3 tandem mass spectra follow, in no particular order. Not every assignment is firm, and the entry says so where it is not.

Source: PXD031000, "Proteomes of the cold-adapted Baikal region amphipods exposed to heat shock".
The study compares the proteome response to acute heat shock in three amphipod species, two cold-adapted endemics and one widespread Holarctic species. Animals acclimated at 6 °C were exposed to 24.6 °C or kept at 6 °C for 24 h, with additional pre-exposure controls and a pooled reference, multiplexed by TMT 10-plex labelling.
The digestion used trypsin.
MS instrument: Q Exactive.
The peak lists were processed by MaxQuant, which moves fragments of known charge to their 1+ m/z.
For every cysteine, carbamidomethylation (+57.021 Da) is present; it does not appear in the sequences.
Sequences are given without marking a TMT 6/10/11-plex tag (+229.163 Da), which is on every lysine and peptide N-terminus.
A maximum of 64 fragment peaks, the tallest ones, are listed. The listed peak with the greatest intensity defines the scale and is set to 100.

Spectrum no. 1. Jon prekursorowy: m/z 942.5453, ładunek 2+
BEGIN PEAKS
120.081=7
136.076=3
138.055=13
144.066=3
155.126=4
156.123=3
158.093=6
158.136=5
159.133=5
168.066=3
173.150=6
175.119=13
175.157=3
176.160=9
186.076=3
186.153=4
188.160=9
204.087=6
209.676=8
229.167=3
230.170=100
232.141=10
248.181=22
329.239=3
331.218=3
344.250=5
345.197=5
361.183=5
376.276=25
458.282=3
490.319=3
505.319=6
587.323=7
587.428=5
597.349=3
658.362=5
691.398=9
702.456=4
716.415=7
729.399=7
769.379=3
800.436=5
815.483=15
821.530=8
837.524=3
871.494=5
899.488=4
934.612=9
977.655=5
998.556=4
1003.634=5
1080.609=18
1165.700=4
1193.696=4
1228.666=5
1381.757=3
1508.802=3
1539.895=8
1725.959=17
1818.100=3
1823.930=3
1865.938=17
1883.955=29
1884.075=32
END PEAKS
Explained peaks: y1 376.276, y2 505.319, y3 691.398, y8 1539.895, b1 345.197, b2 702.456, b5 1080.609, b6 1193.696, b6^2+ 597.349, a3 837.524, a6 1165.700, p 1884.075, imm Y 136.076, cleaved tag 230.170
Peptide: DKYTNIWEK
P(correct): 0.98

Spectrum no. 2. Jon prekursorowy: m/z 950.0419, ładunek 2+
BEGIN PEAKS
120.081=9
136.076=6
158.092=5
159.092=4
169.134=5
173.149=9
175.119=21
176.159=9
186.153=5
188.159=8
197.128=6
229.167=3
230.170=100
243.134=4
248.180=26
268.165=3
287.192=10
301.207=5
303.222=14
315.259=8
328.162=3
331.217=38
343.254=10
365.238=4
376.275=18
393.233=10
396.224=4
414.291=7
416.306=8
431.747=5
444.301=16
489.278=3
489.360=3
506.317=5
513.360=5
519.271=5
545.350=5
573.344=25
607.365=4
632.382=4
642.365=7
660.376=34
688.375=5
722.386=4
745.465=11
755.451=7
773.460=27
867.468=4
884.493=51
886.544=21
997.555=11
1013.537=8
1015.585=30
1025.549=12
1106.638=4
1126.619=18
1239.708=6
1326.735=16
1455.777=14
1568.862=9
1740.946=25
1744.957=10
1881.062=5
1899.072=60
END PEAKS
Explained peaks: no assignments
Peptide: unassigned

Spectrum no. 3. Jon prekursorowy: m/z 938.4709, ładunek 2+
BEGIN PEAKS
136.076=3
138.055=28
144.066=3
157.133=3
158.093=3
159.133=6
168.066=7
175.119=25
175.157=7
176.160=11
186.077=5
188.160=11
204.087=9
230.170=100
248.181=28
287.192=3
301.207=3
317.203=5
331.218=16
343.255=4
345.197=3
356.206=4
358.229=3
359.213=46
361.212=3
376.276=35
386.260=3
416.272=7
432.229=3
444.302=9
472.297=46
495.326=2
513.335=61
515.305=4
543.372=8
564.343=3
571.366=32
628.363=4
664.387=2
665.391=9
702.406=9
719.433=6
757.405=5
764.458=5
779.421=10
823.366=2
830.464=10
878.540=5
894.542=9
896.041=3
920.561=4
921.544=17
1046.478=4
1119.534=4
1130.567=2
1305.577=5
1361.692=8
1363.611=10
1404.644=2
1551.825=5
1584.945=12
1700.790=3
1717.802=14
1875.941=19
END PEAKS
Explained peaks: y1 376.276, y2 513.335, y3 628.363, y4 757.405, y6 1046.478, y8 1305.577, y9 1404.644, b1 359.213, b2 472.297, b3 571.366, b4 702.406, b5 830.464, b7 1119.534, b9 1363.611, y2-H2O 495.326, a1 331.218, a2 444.302, a3 543.372, p 1875.941, cleaved tag 230.170
Peptide: ELVMQCEEDHK
P(correct): 0.99